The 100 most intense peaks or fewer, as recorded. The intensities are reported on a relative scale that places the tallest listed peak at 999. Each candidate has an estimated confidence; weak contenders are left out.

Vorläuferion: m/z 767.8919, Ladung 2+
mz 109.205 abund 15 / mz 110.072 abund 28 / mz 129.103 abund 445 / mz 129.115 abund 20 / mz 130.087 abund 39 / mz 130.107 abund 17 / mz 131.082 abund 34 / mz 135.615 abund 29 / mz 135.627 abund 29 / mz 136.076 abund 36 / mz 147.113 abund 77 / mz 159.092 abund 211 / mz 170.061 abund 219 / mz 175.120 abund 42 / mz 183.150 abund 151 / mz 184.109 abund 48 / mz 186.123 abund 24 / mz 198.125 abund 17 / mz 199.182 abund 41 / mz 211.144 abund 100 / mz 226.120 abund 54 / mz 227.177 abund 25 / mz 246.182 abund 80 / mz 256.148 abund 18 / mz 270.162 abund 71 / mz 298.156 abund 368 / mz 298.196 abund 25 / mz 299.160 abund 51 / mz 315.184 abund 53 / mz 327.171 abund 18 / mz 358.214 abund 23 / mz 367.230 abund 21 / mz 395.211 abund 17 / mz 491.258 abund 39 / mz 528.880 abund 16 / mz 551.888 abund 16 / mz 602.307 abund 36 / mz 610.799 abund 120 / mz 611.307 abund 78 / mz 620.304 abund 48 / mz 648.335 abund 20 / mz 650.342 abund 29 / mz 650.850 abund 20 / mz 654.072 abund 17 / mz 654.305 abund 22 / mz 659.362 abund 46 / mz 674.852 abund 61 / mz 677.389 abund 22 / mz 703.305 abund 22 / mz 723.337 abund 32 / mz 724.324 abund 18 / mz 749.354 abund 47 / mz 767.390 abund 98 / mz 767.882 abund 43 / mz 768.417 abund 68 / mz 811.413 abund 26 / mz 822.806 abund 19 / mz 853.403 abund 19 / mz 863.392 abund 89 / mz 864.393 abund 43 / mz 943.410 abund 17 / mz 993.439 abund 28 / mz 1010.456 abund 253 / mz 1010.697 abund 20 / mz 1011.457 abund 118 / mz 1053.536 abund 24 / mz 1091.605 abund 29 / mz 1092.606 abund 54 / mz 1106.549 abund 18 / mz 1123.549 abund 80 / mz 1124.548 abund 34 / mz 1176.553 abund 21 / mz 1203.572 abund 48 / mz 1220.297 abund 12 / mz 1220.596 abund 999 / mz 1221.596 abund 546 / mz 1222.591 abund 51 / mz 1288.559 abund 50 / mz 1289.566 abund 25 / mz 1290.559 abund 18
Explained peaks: immonium R at 129.115, immonium W at 159.092, y1 at 175.120, PI-CO internal at 183.150, PI internal at 211.144, b2-NH3 at 298.156, b2-NH3 isotope at 299.160, b2 at 315.184, PIF internal at 358.214, b3-NH3 at 395.211, y4 at 491.258, y10++ at 610.799, y5 at 620.304, y11++ at 674.852, y6 at 749.354, y7 at 863.392, y7 isotope at 864.393, y8-NH3 at 993.439, y8 at 1010.456, y8 isotope at 1011.457, y9 at 1123.549, y9 isotope at 1124.548, y10-NH3 at 1203.572, y10 at 1220.596, y10 isotope at 1221.596, y10 2nd isotope at 1222.591
Candidate peptides:
* WKPIFNEETTNR | 0.99
Mods: none
Theoretical neutral mass: 1533.7576 Da
Error: +7.6 ppm
Intensity explained: 61%
Organism: Saccharomyces cerevisiae
Measured neutral mass: 1533.769 Da

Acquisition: The sample is from Saccharomyces cerevisiae. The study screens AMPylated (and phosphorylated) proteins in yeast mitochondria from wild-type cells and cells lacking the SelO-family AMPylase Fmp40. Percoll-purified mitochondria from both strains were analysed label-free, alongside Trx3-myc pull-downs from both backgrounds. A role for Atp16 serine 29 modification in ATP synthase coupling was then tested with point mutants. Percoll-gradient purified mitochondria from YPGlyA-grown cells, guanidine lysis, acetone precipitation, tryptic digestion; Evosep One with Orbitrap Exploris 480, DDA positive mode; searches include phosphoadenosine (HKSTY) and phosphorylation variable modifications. Experimental condition: material: mitochondria; genotype: wild type; method: Orbitrap Exploris 480, DDA positive mode. Protein digestion was performed with trypsin. Fragmentation technique: HCD.